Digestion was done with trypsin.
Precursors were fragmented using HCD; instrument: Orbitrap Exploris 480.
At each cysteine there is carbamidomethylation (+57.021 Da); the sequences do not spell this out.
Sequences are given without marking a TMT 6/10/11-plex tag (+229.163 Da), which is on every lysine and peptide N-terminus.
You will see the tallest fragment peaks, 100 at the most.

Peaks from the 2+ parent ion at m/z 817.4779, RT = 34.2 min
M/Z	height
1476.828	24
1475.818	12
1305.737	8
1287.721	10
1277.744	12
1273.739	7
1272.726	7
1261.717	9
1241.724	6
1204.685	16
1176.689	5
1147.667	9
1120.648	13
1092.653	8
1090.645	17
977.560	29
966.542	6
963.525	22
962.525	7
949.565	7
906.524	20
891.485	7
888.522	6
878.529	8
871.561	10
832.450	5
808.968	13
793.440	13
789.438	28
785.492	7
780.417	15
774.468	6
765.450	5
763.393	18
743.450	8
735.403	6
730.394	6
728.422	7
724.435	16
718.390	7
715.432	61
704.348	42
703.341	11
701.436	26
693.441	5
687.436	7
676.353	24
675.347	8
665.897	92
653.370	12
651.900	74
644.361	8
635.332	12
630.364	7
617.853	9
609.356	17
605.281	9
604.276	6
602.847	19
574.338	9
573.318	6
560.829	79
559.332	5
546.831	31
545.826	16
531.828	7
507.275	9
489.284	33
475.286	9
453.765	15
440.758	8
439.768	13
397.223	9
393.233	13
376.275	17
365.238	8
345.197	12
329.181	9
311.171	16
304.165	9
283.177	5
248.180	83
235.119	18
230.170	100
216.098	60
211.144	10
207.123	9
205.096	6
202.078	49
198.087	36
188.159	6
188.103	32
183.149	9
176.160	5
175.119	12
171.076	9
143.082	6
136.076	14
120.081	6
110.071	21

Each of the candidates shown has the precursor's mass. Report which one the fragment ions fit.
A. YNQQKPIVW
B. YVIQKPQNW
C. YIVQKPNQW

Candidate A, YNQQKPIVW.

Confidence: near certain
Peak annotations:
tag ion 230.170
b7++ 665.897
b5++ 560.829
b8++ 715.432
b4 763.393
b6++ 609.356
immonium Y 136.076
prec-NH3++ 808.968
b5 1120.648
b1 393.233
b3 635.332
y5 871.561
y2 304.165
b2 507.275
a1 365.238
a5 1092.653
internal-NQQK 728.422
y8 1241.724
y1 205.096
a4 735.403